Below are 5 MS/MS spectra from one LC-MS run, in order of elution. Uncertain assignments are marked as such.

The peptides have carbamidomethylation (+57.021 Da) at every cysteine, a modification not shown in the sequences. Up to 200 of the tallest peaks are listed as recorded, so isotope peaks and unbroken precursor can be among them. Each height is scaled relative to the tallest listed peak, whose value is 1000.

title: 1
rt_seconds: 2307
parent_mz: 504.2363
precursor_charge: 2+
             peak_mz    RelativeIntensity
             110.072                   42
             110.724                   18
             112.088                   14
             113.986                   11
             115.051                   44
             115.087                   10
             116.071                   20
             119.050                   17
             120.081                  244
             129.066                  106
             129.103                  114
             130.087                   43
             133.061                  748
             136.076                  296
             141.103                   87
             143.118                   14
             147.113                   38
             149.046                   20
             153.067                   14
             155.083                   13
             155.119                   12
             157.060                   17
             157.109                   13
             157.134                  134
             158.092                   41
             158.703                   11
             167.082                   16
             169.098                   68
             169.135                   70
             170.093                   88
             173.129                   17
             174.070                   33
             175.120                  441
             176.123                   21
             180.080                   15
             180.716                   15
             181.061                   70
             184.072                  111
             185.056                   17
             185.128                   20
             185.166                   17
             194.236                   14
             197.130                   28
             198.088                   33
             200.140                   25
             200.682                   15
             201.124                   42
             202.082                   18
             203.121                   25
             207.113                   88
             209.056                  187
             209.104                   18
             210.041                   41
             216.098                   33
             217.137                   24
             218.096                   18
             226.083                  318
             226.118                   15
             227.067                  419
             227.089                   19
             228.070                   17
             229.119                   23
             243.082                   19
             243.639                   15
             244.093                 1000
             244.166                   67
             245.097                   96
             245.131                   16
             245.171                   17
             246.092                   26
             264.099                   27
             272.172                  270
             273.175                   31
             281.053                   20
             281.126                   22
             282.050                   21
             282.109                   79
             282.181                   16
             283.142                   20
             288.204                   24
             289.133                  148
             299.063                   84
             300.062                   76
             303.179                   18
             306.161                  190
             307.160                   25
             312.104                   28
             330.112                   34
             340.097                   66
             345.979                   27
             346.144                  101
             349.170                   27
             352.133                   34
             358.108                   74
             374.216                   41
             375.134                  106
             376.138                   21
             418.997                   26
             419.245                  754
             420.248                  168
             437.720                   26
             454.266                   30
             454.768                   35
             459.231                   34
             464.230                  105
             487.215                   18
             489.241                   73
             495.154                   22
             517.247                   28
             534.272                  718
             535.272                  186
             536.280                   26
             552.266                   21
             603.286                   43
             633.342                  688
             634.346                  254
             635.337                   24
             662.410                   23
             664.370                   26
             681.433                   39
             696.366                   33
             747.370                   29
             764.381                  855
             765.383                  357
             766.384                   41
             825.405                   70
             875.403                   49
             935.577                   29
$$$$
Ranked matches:
1. DQMVDIMR (0.99)
Mods: none
Interpreted peaks: Imm-R-17 112.088; y1-18 157.109; y1-17 158.092; y1 175.120; y1 13C 176.123; DI-28 internal 201.124; a2 216.098; IM-28 internal 217.137; b2-18 226.083; b2-17 227.067; b2-18 13C 227.089; b2-17 13C 228.070; DI internal 229.119; b2 244.093; b2 13C 245.097; IM internal 245.131; y2-17 289.133; y2 306.161; MVD internal 346.144; b3-17 358.108; b3 375.134; b3 13C 376.138; y3 419.245; y3 13C 420.248; y7-18^2 437.720; MVDI internal 459.231; y4-17 517.247; y4 534.272; y4 13C 535.272; y4 13C2 536.280; y5 633.342; y5 13C 634.346; y6 764.381; y6 13C 765.383; y6 13C2 766.384

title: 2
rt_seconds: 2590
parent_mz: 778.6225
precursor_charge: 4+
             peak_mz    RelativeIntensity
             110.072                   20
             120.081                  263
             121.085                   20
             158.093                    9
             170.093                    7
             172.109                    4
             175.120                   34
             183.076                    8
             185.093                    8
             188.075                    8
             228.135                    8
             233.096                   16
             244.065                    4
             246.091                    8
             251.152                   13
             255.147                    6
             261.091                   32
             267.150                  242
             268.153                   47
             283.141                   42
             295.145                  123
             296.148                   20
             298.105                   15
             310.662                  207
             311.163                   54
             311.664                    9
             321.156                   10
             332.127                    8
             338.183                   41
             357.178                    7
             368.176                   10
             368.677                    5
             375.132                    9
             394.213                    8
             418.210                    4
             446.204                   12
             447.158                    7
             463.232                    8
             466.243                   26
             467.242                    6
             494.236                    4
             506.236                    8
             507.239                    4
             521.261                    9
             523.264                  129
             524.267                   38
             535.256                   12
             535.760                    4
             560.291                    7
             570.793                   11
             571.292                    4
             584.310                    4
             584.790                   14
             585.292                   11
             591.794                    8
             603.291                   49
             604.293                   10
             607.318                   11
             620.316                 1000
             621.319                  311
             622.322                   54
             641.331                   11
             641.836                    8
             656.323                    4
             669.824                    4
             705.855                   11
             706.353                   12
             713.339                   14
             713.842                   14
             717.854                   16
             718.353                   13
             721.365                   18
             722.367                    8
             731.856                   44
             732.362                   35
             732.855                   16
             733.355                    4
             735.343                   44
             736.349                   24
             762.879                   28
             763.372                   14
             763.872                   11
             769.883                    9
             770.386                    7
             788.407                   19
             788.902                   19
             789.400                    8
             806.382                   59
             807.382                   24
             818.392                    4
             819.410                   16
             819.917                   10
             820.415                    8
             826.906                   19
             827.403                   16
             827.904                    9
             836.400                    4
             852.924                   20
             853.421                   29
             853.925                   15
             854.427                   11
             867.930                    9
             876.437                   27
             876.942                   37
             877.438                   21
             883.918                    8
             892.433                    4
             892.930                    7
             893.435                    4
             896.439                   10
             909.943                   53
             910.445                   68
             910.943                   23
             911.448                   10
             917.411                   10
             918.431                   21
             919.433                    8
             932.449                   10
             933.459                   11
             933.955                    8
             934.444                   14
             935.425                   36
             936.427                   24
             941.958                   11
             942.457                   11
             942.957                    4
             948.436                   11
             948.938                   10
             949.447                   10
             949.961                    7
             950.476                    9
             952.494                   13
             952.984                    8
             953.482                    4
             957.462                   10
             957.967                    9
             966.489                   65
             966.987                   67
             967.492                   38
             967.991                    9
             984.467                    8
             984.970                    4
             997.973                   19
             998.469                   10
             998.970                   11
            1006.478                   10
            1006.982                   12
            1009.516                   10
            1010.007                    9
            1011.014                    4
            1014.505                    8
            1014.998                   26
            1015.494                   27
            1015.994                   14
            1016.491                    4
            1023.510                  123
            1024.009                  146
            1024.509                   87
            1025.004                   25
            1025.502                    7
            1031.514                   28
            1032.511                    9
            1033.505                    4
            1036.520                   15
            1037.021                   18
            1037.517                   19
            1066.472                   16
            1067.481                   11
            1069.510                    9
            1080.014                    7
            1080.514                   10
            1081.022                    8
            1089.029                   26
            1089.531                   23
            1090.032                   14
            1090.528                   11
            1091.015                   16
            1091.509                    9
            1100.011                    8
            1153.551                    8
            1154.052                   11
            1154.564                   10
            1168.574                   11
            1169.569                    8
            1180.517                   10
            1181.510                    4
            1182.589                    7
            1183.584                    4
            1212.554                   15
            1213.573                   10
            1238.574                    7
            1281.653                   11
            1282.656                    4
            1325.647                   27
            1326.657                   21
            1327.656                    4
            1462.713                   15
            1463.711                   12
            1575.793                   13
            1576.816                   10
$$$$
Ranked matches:
1. FFVSSSQGRSELHIENLNMEADPGQYR (0.99)
Mods: none
Interpreted peaks: Imm-H 110.072; Imm-F 120.081; Imm-F 13C 121.085; y1-17 158.093; y1 175.120; NL internal 228.135; ME-28 internal 233.096; NM internal 246.091; LH internal 251.152; ME internal 261.091; a2 267.150; a2 13C 268.153; PGQ internal 283.141; b2 295.145; b2 13C 296.148; y5^2 310.662; y5^2 13C 311.163; y5^2 13C2 311.664; y2-17 321.156; MEA internal 332.127; y2 338.183; IEN internal 357.178; y6^2 368.176; y6^2 13C 368.677; NME internal 375.132; b3 394.213; PGQY internal 446.204; MEAD internal 447.158; b4-18 463.232; y3 466.243; y3 13C 467.242; HIEN internal 494.236; y4-17 506.236; y4-17 13C 507.239; y4 523.264; y4 13C 524.267; y5-17 603.291; y5-17 13C 604.293; y5 620.316; y5 13C 621.319; y5 13C2 622.322; b13^2 731.856; b13^2 13C 732.362; y6 735.343; y6 13C 736.349; b14^2 788.407; b14^2 13C 788.902; b14^2 13C2 789.400; y7 806.382; y7 13C 807.382; b15^2 852.924; b15^2 13C 853.421; b15^2 13C2 853.925; b15^2 13C3 854.427; b16^2 909.943; b16^2 13C 910.445; b16^2 13C2 910.943; b16^2 13C3 911.448; y8-18 917.411; y8 935.425; y8 13C 936.427; b17^2 966.489; b17^2 13C 966.987; b17^2 13C2 967.492; b17^2 13C3 967.991; b18-18^2 1014.505; b18-17^2 1014.998; b18-17^2 13C 1015.494; b18-17^2 13C2 1015.994; b18-17^2 13C3 1016.491; b18^2 1023.510; b18^2 13C 1024.009; b18^2 13C2 1024.509; b18^2 13C3 1025.004; y9 1066.472; y9 13C 1067.481; b19-18^2 1080.014; b19-18^2 13C 1080.514; b19-18^2 13C2 1081.022; b19^2 1089.029; b19^2 13C 1089.531; b19^2 13C2 1090.032; b19^2 13C3 1090.528; b20^2 1153.551; b20^2 13C 1154.052; y10 1180.517; y10 13C 1181.510; b12 1325.647; b12 13C 1326.657; b12 13C2 1327.656; b13 1462.713; b13 13C 1463.711; b14 1575.793

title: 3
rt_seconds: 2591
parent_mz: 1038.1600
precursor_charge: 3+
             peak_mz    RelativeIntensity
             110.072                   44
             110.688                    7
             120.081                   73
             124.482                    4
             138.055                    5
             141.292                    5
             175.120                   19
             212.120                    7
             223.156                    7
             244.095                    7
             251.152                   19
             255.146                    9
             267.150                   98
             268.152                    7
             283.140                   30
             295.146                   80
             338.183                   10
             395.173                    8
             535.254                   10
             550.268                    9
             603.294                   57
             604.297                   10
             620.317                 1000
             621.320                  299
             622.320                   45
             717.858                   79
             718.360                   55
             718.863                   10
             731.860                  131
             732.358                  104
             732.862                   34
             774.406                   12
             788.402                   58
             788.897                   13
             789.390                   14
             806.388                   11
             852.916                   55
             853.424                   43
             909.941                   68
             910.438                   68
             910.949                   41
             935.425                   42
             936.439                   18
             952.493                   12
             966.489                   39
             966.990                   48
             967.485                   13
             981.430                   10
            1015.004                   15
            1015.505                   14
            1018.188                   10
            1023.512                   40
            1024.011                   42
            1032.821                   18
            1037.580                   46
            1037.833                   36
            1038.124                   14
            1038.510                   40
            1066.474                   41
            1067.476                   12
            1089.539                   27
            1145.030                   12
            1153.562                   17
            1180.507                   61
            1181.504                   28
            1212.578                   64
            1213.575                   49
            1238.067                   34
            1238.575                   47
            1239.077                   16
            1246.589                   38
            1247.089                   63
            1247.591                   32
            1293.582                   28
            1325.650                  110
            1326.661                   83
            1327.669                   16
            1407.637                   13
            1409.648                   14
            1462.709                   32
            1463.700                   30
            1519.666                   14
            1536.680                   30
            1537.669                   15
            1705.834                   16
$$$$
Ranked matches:
1. FFVSSSQGRSELHIENLNMEADPGQYR picked at isotope +1 (0.90)
Mods: none
Interpreted peaks: Imm-H 110.072; Imm-F 120.081; y1 175.120; LH-28 internal 223.156; EN internal 244.095; LH internal 251.152; a2 267.150; a2 13C 268.152; PGQ internal 283.140; b2 295.146; y2 338.183; b5-18 550.268; y5-17 603.294; y5-17 13C 604.297; y5 620.317; y5 13C 621.320; y5 13C2 622.320; b13^2 731.860; b13^2 13C 732.358; b13^2 13C2 732.862; b14^2 788.402; b14^2 13C 788.897; y7 806.388; b15^2 852.916; b15^2 13C 853.424; b16^2 909.941; b16^2 13C 910.438; y8 935.425; b17^2 966.489; b17^2 13C 966.990; b17^2 13C2 967.485; b18-17^2 1015.004; b18-17^2 13C 1015.505; b18^2 1023.512; b18^2 13C 1024.011; prec^3 1037.833; y9 1066.474; y9 13C 1067.476; b20-17^2 1145.030; b20^2 1153.562; y10 1180.507; y10 13C 1181.504; b11 1212.578; b11 13C 1213.575; b22-17^2 1238.067; b22-17^2 13C 1238.575; b22-17^2 13C2 1239.077; b22^2 1246.589; b22^2 13C 1247.089; b22^2 13C2 1247.591; y11 1293.582; b12 1325.650; b12 13C 1326.661; b12 13C2 1327.669; y12 1407.637; b13 1462.709; y13-17 1519.666; y13 1536.680

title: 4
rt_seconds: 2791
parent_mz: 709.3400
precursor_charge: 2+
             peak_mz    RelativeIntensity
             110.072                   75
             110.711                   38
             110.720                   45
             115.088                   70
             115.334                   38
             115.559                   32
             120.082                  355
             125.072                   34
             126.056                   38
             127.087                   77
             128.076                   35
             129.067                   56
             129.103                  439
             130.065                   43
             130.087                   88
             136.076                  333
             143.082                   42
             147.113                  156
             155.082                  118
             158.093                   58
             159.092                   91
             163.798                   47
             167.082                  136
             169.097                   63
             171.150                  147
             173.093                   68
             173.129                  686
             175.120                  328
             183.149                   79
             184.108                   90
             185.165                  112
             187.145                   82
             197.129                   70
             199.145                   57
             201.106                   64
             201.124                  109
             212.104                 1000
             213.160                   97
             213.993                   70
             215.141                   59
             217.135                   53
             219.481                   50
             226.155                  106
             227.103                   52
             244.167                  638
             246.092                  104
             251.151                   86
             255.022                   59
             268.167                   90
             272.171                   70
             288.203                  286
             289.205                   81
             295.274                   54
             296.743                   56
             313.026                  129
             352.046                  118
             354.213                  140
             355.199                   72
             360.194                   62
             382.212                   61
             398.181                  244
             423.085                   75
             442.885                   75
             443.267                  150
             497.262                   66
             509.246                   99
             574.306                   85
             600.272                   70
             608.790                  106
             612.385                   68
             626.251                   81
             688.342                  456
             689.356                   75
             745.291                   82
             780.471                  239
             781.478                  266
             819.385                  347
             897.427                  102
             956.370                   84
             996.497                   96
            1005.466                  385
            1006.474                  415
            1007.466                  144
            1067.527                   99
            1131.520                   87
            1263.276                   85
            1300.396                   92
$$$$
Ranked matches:
1. SLPNWMNMAQPK picked at isotope +1 (0.75)
2. SLPN(deam)WMNMAQPK (0.15)
Interpreted peaks, taking the likeliest candidate: y1-18 129.103; y1-17 130.087; y1 147.113; Imm-W 159.092; a2 173.129; b2 201.124; y2-18 226.155; y2 244.167; y3-18 354.213; y3-17 355.199; PNW internal 398.181; y4 443.267; y5 574.306; y10-17^2 600.272; y10^2 608.790; y6 688.342; y7 819.385; y8 1005.466; y8 13C 1006.474

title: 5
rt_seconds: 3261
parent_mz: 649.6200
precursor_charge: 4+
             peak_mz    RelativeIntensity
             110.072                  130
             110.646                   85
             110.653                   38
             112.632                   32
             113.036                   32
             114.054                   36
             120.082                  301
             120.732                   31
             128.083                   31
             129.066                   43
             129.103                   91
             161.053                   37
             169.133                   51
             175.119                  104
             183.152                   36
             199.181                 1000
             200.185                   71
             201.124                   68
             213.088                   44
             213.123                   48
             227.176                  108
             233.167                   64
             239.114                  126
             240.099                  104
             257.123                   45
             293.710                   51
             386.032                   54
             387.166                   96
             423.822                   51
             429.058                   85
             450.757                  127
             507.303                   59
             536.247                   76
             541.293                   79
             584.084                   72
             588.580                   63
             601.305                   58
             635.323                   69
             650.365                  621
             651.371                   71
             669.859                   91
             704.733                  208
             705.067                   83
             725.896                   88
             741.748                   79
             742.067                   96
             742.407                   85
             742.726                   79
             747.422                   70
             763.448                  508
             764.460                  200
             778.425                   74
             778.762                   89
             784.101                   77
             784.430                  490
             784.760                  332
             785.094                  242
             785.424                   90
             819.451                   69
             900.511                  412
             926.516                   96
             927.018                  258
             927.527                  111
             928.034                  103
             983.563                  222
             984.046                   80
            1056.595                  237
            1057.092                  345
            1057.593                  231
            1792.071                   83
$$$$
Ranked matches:
1. LIQQFLTLRPDQQLHIFNTLR picked at isotope +1 (0.65)
2. LIQQ(deam)FLTLRPDQQLHIFNTLR (0.05)
3. LIQQFLTLRPDQQ(deam)LHIFNTLR (0.05)
4. LIQ(deam)QFLTLRPDQQLHIFNTLR (0.05)
Interpreted peaks, taking the likeliest candidate: Imm-H 110.072; Imm-F 120.082; y1 175.119; a2 199.181; a2 13C 200.185; PD internal 213.088; b2 227.176; QQ internal 257.123; y7^2 450.757; y8^2 507.303; y17^3 704.733; y17^3 13C 705.067; y18^3 747.422; y6 763.448; y13^2 819.451; y7 900.511; y15^2 926.516; y15^2 13C 927.018; y15^2 13C2 927.527; y15^2 13C3 928.034; y17^2 1056.595; y17^2 13C 1057.092; y17^2 13C2 1057.593

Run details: The specimen is from Homo sapiens. For digestion, trypsin was used. MS/MS fragmentation: HCD.